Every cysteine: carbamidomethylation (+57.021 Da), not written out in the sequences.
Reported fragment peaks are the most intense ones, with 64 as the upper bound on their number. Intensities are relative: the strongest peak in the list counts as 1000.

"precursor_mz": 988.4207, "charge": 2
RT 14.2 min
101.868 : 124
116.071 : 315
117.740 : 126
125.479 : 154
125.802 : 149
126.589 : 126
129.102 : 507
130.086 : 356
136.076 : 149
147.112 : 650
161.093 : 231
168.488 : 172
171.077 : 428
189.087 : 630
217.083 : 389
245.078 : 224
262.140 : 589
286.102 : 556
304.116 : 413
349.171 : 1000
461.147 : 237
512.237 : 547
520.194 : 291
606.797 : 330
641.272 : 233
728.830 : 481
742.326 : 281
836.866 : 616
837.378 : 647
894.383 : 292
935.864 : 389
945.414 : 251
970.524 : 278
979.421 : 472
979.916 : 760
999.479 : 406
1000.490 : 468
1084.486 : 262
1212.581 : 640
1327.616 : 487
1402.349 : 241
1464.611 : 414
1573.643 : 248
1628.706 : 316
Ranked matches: {"STDTDEDNVTRTEYSDK": "99%"}
Monoisotopic mass: 1974.8290 Da
Error: -1.1 ppm
Matched intensity: 76%
Bonds covered: 12 of 16
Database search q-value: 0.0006
Measured neutral mass: 1974.827 Da
Order taken from the database: S1-T2, T4-D5, N8-V9, T10-R11
Peak identities:
147.112,y1+
262.140,y2+
349.171,y3+
512.237,y4+
641.272,y5+
742.326,y6+
999.479,y8+
1212.581,y10+
606.797,y10++
1327.616,y11+
728.830,y12++
836.866,y14++
894.383,y15++
189.087,b2+
304.116,b3+
520.194,b5+
1464.611,b13+
129.102,y1-H2O+
130.086,y1-NH3+
171.077,b2-H2O+
286.102,b3-H2O+
161.093,a2+
979.421,precursor-H2O++
979.916,precursor-NH3++
217.083,internal-TD
245.078,internal-DE
136.076,Y immonium
1000.490,y8+ isotope

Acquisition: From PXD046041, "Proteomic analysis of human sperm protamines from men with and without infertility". This sample is of Homo sapiens origin. The sample: material: sperm; extract: acid-extracted protamines, gel bands of protamine 1 and 2. The peptides come from proteins digested with trypsin. Tandem mass spectra were obtained on Orbitrap Fusion Lumos.